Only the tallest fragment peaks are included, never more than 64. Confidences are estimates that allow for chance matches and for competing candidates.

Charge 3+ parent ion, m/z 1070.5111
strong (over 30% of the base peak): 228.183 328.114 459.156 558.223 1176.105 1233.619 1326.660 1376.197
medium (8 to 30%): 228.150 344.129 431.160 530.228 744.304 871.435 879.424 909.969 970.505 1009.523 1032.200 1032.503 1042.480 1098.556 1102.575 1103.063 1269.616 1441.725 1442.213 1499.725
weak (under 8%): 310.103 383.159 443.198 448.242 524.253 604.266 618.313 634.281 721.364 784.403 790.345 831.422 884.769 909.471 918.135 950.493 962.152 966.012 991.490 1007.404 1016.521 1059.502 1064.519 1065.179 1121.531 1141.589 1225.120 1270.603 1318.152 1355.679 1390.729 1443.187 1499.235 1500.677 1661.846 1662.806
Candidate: DPDMVWDFWSLRPESLHQVSFLFSDR (confidence 99%)
Calculated mass: 3208.5077 Da
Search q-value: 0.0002
Precursor neutral mass: 3208.511 Da
What each peak is: {"310.10": "b3-H2O+", "328.11": "b3+", "344.13": "int PDM", "431.16": "a4+", "443.20": "int PDMV", "459.16": "b4+", "524.25": "y4+", "530.23": "a5+", "558.22": "b5+", "618.31": "y10++", "744.30": "b6+", "784.40": "y6+", "831.42": "y14++", "871.44": "y7+", "909.47": "y15++", "909.97": "y15++ isotope", "966.01": "y16++", "970.51": "y8+", "1009.52": "y17++", "1064.52": "precursor-H2O+++", "1098.56": "y9+", "1102.58": "y18++", "1176.11": "y19++", "1225.12": "y20-NH3++", "1233.62": "y20++", "1318.15": "y21-NH3++", "1326.66": "y21++", "1376.20": "y22++", "1441.73": "y23++", "1499.24": "y24++", "1499.73": "y24++ isotope", "1661.85": "y14+"}

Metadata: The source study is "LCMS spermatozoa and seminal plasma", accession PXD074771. The sample analysed here came from Equus caballus. Conditions of this sample: material: seminal plasma. The enzyme used for digestion was trypsin. Which instrument and fragmentation? Q Exactive HF and HCD.